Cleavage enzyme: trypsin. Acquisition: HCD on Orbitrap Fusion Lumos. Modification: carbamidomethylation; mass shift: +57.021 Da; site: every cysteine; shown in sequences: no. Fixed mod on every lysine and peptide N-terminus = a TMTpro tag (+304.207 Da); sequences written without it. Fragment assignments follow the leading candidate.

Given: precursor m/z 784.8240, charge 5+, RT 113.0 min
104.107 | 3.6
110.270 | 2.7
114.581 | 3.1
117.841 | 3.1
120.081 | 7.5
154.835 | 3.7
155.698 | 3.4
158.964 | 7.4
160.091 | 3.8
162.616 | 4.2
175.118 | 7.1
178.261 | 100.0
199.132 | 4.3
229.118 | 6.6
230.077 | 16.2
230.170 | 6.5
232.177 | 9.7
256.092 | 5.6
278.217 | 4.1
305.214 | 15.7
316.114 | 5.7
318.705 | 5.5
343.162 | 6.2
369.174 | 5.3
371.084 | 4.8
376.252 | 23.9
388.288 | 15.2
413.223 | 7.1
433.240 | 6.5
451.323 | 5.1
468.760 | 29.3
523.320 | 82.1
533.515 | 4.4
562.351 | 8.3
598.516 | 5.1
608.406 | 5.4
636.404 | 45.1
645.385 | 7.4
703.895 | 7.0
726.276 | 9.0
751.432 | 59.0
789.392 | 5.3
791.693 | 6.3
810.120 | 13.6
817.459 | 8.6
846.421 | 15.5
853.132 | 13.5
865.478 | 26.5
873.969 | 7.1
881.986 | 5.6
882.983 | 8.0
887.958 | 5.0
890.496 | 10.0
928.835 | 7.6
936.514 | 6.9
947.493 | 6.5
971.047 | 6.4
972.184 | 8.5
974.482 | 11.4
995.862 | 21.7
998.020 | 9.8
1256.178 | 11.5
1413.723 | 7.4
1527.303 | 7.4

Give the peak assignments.
m/z 175.118: y1
m/z 413.223: y3
m/z 789.392: y6
m/z 846.421: y7
m/z 974.482: y8
m/z 703.895: y9^2
m/z 817.459: y11^2
m/z 881.986: y12^2
m/z 947.493: y13^2
m/z 998.020: y14^2
m/z 890.496: y17^3
m/z 928.835: y18^3
m/z 376.252: b1
m/z 523.320: b2
m/z 636.404: b3
m/z 751.432: b4
m/z 865.478: b5
m/z 936.514: b6
m/z 608.406: a3
m/z 229.118: internal-LD
m/z 230.077: internal-DN
m/z 316.114: internal-AED
m/z 343.162: internal-LDN
m/z 562.351: internal-EK
m/z 120.081: Imm-F
m/z 305.214: cleaved tag

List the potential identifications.
AFLDNAAEDLEKTMENLKQGQFTHTR [0.99]

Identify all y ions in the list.
y1, y3, y6, y7, y8, y9, y11, y12, y13, y14, y17 and y18.

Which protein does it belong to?
Ryanodine receptor 2 (Ryr2, E9Q401), residues 3058 to 3083.

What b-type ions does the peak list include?
b1, b2, b3, b4, b5 and b6.

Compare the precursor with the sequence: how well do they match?
Taking 784.8217 as the calculated m/z, the error equals +3.0 ppm.